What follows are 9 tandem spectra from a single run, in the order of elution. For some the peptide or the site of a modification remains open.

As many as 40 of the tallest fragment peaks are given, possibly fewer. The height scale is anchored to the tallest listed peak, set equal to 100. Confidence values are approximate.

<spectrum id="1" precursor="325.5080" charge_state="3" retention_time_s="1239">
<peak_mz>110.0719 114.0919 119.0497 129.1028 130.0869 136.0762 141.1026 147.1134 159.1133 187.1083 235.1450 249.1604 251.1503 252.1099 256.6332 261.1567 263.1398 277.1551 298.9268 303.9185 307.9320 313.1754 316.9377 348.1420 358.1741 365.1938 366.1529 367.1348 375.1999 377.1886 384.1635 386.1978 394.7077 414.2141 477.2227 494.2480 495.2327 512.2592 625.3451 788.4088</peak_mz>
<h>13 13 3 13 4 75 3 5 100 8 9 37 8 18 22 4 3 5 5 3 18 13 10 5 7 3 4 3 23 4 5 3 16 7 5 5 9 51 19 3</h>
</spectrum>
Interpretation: SVYLHNNK, high
What each peak is: [(110.0719, "imm. H"), (129.1028, "y1-H2O"), (130.0869, "y1-NH3"), (136.0762, "imm. Y"), (147.1134, "y1"), (159.1133, "a2"), (187.1083, "b2"), (235.1450, "internal VY-CO"), (249.1604, "internal YL-CO"), (251.1503, "internal LH"), (252.1099, "internal HN"), (256.6332, "y4++"), (261.1567, "y2"), (263.1398, "internal VY"), (277.1551, "internal YL"), (313.1754, "y5++"), (358.1741, "y3-NH3"), (365.1938, "internal LHN"), (366.1529, "internal HNN"), (375.1999, "y3"), (386.1978, "y6-NH3++"), (394.7077, "y6++"), (414.2141, "internal YLH"), (494.2480, "y4-H2O"), (495.2327, "y4-NH3"), (512.2592, "y4"), (625.3451, "y5"), (788.4088, "y6")]

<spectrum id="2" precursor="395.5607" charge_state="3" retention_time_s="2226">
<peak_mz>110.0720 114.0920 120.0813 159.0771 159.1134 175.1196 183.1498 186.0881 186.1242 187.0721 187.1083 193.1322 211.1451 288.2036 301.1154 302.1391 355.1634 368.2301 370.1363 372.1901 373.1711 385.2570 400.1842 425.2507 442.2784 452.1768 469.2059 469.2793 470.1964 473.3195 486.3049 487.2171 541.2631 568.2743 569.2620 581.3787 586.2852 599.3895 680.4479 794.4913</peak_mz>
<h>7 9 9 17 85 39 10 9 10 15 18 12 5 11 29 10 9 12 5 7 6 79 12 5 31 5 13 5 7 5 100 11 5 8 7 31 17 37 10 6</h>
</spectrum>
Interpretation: SVDANVLTPIR, high
What each peak is: [(159.0771, "internal DA-CO"), (159.1134, "a2"), (175.1196, "y1"), (183.1498, "internal PI-CO"), (186.0881, "internal AN"), (187.0721, "internal DA"), (187.1083, "b2"), (193.1322, "y3++"), (211.1451, "internal PI"), (288.2036, "y2"), (301.1154, "internal DAN"), (302.1391, "b3"), (355.1634, "b4-H2O"), (368.2301, "y3-NH3"), (373.1711, "b4"), (385.2570, "y3"), (400.1842, "internal VDAN"), (469.2059, "b5-H2O"), (469.2793, "y4-NH3"), (486.3049, "y4"), (487.2171, "b5"), (568.2743, "b6-H2O"), (569.2620, "b6-NH3"), (581.3787, "y5-H2O"), (586.2852, "b6"), (599.3895, "y5"), (680.4479, "y6-H2O"), (794.4913, "y7-H2O")]

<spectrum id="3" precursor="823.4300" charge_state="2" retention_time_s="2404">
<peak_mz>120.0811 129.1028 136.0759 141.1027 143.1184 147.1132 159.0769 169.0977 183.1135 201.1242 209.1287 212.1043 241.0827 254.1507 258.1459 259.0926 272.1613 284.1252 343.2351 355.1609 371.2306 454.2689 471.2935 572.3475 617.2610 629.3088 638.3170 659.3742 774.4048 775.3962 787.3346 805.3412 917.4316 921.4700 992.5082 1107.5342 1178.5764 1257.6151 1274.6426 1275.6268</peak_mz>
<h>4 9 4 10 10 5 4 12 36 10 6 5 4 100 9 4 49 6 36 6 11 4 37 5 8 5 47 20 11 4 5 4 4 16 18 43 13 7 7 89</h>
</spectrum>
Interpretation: ISAVPAN(deam)AFDSTPNLK, high
What each peak is: [(120.0811, "imm. F"), (129.1028, "y1-H2O"), (141.1027, "internal PA-CO"), (147.1132, "y1"), (159.0769, "internal SA"), (169.0977, "internal PA"), (183.1135, "b2-H2O"), (201.1242, "b2"), (212.1043, "internal PN"), (254.1507, "b3-H2O"), (258.1459, "internal SAV"), (272.1613, "b3"), (284.1252, "internal PAN(deam)"), (343.2351, "a4"), (355.1609, "internal PAN(deam)A"), (371.2306, "b4"), (454.2689, "y4-NH3"), (471.2935, "y4"), (572.3475, "y5"), (617.2610, "internal PAN(deam)AFD"), (629.3088, "y12-H2O++"), (638.3170, "y12++"), (659.3742, "y6"), (774.4048, "y7"), (921.4700, "y8"), (992.5082, "y9"), (1107.5342, "y10"), (1178.5764, "y11"), (1257.6151, "y12-H2O"), (1275.6268, "y12")]

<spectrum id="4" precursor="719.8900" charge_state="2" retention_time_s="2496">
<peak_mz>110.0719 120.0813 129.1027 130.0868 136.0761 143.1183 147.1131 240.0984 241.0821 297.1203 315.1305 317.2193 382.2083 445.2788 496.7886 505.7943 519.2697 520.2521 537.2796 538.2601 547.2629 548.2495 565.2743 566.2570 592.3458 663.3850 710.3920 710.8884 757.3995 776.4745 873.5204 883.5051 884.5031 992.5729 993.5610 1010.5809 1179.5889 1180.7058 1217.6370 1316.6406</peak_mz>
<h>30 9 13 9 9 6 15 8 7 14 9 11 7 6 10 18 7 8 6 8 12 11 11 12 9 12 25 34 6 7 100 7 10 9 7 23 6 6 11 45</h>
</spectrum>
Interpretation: EQGIHPLAFQGLK with an M+1 precursor, fairly high
What each peak is: [(110.0719, "imm. H"), (120.0813, "imm. F"), (129.1027, "y1-H2O"), (130.0868, "y1-NH3"), (147.1131, "y1"), (240.0984, "b2-H2O"), (241.0821, "b2-NH3"), (297.1203, "b3-H2O"), (315.1305, "b3"), (317.2193, "y3"), (445.2788, "y4"), (505.7943, "y9++"), (537.2796, "a5"), (547.2629, "b5-H2O"), (548.2495, "b5-NH3"), (565.2743, "b5"), (592.3458, "y5"), (663.3850, "y6"), (710.3920, "parent-H2O++"), (710.8884, "parent-NH3++"), (757.3995, "b7-H2O"), (776.4745, "y7"), (873.5204, "y8"), (993.5610, "y9-NH3"), (1010.5809, "y9")]

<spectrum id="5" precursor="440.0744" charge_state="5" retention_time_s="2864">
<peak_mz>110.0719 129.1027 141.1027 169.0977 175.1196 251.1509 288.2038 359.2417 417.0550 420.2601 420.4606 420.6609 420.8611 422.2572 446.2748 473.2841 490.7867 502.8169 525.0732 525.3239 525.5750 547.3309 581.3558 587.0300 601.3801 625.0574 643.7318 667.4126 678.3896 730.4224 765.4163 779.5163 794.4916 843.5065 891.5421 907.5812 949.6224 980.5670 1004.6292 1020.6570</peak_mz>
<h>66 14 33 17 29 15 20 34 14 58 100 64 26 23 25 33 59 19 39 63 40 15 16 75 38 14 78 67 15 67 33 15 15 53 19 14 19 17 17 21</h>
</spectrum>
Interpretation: VPAGLPRSLVLLHLEKNAIR, high
What each peak is: [(110.0719, "imm. H"), (141.1027, "internal PA-CO"), (169.0977, "internal PA"), (175.1196, "y1"), (251.1509, "internal LH"), (288.2038, "y2"), (359.2417, "y3"), (420.2601, "b5-H2O"), (422.2572, "y7++"), (446.2748, "b9++"), (473.2841, "y4"), (490.7867, "y8++"), (547.3309, "y9++"), (587.0300, "y15+++"), (601.3801, "y5"), (643.7318, "y17+++"), (667.4126, "y18+++"), (730.4224, "y6"), (843.5065, "y7"), (891.5421, "b9"), (980.5670, "y8")]

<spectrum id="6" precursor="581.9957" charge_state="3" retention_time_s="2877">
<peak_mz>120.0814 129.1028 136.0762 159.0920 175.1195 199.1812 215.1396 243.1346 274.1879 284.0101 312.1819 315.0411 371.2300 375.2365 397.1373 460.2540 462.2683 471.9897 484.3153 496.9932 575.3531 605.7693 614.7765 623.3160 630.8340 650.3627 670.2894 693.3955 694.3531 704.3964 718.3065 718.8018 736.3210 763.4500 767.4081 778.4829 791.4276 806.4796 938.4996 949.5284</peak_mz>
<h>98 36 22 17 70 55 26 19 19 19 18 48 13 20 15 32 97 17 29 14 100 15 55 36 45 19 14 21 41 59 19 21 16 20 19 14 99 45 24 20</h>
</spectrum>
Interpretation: LEKIPPGAFSELSSLR, high
What each peak is: [(120.0814, "imm. F"), (175.1195, "y1"), (215.1396, "a2"), (243.1346, "b2"), (371.2300, "b3"), (375.2365, "y3"), (462.2683, "y4"), (484.3153, "b4"), (575.3531, "y5"), (630.8340, "y12++"), (704.3964, "y6"), (778.4829, "a8"), (791.4276, "y7"), (806.4796, "b8"), (938.4996, "y8")]

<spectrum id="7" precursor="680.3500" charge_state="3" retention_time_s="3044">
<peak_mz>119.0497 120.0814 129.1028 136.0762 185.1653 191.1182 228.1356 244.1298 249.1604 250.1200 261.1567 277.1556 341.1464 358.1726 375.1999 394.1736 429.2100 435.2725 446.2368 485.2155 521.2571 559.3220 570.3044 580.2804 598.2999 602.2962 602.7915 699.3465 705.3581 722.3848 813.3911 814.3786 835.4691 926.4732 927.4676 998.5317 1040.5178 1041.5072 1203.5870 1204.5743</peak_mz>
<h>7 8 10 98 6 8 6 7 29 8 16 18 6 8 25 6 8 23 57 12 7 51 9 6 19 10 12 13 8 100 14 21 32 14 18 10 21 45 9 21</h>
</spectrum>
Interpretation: AFEHLTNLN(deam)YLYLANNK, low; else AFEHLTN(deam)LNYLYLANNK, low
What each peak is for the leading candidate: [(120.0814, "imm. F"), (129.1028, "y1-H2O"), (136.0762, "imm. Y"), (191.1182, "a2"), (228.1356, "internal NL"), (244.1298, "y2-NH3"), (249.1604, "internal YL-CO"), (261.1567, "y2"), (277.1556, "internal YL"), (358.1726, "y3-NH3"), (375.1999, "y3"), (429.2100, "y4-NH3"), (446.2368, "y4"), (485.2155, "b4"), (521.2571, "b9++"), (559.3220, "y5"), (570.3044, "a5"), (598.2999, "b5"), (602.7915, "b10++"), (699.3465, "b6"), (705.3581, "y6-NH3"), (722.3848, "y6"), (813.3911, "b7"), (835.4691, "y7"), (926.4732, "b8"), (998.5317, "y8"), (1041.5072, "b9"), (1204.5743, "b10")]

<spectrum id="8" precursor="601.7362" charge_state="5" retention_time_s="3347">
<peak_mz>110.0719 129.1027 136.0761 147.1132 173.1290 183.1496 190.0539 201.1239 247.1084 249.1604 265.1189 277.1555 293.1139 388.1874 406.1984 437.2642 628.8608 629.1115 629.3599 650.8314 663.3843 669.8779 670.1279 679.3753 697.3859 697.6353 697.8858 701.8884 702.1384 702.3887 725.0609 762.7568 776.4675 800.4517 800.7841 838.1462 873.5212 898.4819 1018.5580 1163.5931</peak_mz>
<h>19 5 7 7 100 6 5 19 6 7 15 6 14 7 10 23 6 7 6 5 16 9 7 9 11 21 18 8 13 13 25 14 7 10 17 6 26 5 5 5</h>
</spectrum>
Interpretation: SLEYLLLHSNQLREQGIHPLAFQGLK, fairly high
What each peak is: [(110.0719, "imm. H"), (129.1027, "y1-H2O"), (136.0761, "imm. Y"), (147.1132, "y1"), (173.1290, "a2"), (201.1239, "b2"), (249.1604, "internal YL-CO"), (265.1189, "internal EY-CO"), (277.1555, "internal YL"), (293.1139, "internal EY"), (388.1874, "internal LEY-H2O"), (406.1984, "internal LEY"), (437.2642, "y8++"), (663.3843, "y6"), (679.3753, "y18+++"), (697.3859, "b12-H2O++"), (697.8858, "b12-H2O++ 13C"), (725.0609, "y19+++"), (762.7568, "y20+++"), (776.4675, "y7"), (800.4517, "y21+++"), (800.7841, "y21+++ 13C"), (838.1462, "y22+++"), (873.5212, "y8"), (1018.5580, "y18++")]

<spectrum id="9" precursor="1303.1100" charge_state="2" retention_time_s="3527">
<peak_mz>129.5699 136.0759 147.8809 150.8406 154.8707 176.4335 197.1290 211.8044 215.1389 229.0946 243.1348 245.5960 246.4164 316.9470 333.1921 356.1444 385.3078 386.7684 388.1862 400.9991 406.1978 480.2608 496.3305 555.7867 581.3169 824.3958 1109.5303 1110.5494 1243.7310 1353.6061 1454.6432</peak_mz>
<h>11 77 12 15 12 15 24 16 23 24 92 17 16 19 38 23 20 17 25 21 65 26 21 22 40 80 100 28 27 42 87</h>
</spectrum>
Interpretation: ELYLQNNYLTDEGLDNETFWK, fairly high
What each peak is: [(136.0759, "imm. Y"), (215.1389, "a2"), (229.0946, "internal NN"), (243.1348, "b2"), (333.1921, "y2"), (388.1862, "b3-H2O"), (406.1978, "b3"), (480.2608, "y3"), (581.3169, "y4"), (824.3958, "y6"), (1109.5303, "y9"), (1353.6061, "y11"), (1454.6432, "y12")]

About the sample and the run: Organism of origin: Homo sapiens. Proteolysis was carried out with trypsin. The data were collected using HCD fragmentation.